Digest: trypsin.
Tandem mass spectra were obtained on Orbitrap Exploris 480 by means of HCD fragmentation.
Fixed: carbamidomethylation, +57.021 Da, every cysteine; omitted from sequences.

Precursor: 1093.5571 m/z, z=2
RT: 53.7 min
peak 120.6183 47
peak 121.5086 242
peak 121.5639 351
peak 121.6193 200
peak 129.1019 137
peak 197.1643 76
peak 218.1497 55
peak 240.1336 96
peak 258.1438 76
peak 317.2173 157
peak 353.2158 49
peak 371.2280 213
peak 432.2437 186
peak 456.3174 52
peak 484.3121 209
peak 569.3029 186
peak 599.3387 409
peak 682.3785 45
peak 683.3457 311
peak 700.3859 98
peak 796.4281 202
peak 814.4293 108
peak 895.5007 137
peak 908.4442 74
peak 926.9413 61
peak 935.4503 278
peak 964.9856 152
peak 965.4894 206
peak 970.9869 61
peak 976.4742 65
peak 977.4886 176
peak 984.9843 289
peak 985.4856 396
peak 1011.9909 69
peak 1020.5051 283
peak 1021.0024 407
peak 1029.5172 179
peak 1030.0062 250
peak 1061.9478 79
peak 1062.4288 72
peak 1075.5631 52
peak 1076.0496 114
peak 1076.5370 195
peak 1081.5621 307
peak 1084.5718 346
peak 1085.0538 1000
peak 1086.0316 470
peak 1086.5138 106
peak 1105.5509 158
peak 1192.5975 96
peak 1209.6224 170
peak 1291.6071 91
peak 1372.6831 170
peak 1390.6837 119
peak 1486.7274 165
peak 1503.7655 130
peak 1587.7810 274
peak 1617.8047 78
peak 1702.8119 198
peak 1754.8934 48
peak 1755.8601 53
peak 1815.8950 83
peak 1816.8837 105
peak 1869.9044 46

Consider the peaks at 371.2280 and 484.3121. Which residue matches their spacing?
The gap equals 113.0841 and corresponds to leucine or isoleucine (L/I), which has a residue mass of 113.0841.

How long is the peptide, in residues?
Number of residues: 19.

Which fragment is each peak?
* 129.1019 = y1-H2O
* 218.1497 = y2
* 240.1336 = b2-H2O
* 258.1438 = b2
* 317.2173 = y3
* 353.2158 = b3-H2O
* 371.2280 = b3
* 432.2437 = y4
* 456.3174 = a4
* 484.3121 = b4
* 569.3029 = y5
* 599.3387 = b5
* 682.3785 = b6-H2O
* 683.3457 = y6
* 700.3859 = b6
* 796.4281 = y7
* 814.4293 = b7
* 895.5007 = y8
* 908.4442 = y16++
* 926.9413 = b16-NH3++
* 935.4503 = b16++
* 964.9856 = y17++
* 965.4894 = y17++ 13C
* 976.4742 = b17-NH3++
* 977.4886 = b8
* 984.9843 = b17++
* 985.4856 = b17++ 13C
* 1011.9909 = b18-NH3++
* 1020.5051 = b18++
* 1021.0024 = y18-NH3++
* 1029.5172 = y18++
* 1081.5621 = y10
* 1085.0538 = precursor-NH3++
* 1105.5509 = b9
* 1192.5975 = y11-NH3
* 1209.6224 = y11
* 1291.6071 = b11
* 1372.6831 = y12
* 1390.6837 = b12
* 1486.7274 = y13
* 1503.7655 = b13
* 1587.7810 = y14
* 1617.8047 = b14
* 1702.8119 = y15
* 1815.8950 = y16
* 1816.8837 = y16 13C
* 1869.9044 = b16

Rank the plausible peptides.
KEILDTNYQGEVINHDVAK (confidence 99%)

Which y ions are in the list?
y2, y3, y4, y5, y6, y7, y8, y10, y11, y12, y13, y14, y15, y16, y17 and y18.

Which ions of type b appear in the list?
b2, b3, b4, b5, b6, b7, b8, b9, b11, b12, b13, b14, b16, b17 and b18.

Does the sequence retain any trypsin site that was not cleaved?
Missed after K1; count 1.